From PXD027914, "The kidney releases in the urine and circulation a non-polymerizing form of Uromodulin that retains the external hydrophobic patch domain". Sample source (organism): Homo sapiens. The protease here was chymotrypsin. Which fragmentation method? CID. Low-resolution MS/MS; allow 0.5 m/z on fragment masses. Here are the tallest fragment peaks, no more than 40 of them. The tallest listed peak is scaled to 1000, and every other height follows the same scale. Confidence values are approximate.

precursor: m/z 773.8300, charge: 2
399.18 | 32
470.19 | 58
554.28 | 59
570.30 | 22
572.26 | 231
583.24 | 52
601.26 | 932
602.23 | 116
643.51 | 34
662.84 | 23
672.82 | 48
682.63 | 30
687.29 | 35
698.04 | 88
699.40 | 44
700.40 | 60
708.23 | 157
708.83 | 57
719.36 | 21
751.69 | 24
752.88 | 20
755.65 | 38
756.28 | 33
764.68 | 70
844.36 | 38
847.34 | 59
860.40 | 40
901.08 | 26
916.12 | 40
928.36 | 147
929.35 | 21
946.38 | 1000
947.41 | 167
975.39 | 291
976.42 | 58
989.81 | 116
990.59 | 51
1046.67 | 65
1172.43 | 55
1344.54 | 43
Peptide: SC[+57.0215]GPGLDC[+57.0215]VPEGDAL (prob. 90%)
PTMs: carbamidomethylation on C2 and carbamidomethylation on C8
Formula: C62H99N17O25S2
Calculated monoisotopic mass: 1545.6439 Da
Matched intensity: 75%
Protein match: Uromodulin (UMOD, P07911)
Specificity: one end was not made by the enzyme
Annotated peaks:
  554.28 b6-H2O
  572.26 b6
  583.24 y6-H2O
  601.26 y6
  602.23 y6 iso1
  687.29 b7
  700.40 y7
  847.34 b8
  860.40 y8
  928.36 b9-H2O
  929.35 b9-H2O iso1
  946.38 b9
  947.41 b9 iso1
  975.39 y9
  976.42 y9 iso1
  1172.43 b11
  1344.54 b13